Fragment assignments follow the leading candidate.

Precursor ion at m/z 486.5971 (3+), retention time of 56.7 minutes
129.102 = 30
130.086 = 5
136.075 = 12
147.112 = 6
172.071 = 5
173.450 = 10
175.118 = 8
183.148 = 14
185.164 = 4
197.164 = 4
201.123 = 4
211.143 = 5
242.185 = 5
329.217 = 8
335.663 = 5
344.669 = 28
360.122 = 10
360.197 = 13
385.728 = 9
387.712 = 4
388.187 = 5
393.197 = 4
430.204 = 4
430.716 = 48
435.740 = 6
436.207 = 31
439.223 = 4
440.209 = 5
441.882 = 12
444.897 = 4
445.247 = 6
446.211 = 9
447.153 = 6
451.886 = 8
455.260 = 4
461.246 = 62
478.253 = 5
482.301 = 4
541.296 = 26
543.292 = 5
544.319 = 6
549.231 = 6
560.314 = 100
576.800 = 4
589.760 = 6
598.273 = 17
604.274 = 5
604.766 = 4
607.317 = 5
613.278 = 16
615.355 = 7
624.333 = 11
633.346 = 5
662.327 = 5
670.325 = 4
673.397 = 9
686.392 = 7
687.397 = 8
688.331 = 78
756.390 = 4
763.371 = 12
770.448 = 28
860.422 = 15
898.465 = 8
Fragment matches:
mz,ion
175.12,y_1
183.15,PL-CO internal
201.12,LS internal
211.14,PL internal
242.19,b_2
329.22,b_3
335.66,b_6-H2O++
344.67,b_6++
360.12,PDM[Oxidation] internal
360.20,y_3
385.73,y_7++
393.20,b_7++
447.15,SPDM[Oxidation] internal
461.25,y_4
541.30,b_5
543.29,y_5-NH3
560.31,y_5
624.33,b_6-CH4SO
670.33,b_6-H2O
673.40,y_6
688.33,b_6
770.45,y_7
898.47,b_8
Match: KLSPDM[Oxidation]PLVTGQR
Conf.: firm
Chemical formula: C62H108N18O20S
Calculated mass: 1456.7708 Da
Intensity explained: 55%
Cleavages seen: 9 of 12
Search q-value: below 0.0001
Residues whose order the peaks leave open: K1-L2, P4-D5, G11-Q12

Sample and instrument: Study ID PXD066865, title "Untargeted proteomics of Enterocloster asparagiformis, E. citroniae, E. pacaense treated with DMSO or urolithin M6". Sample conditions: material: cell lysate; treatment: vehicle (DMSO); time: 4 h. The peptides come from proteins digested with trypsin. Instrument | Orbitrap Fusion.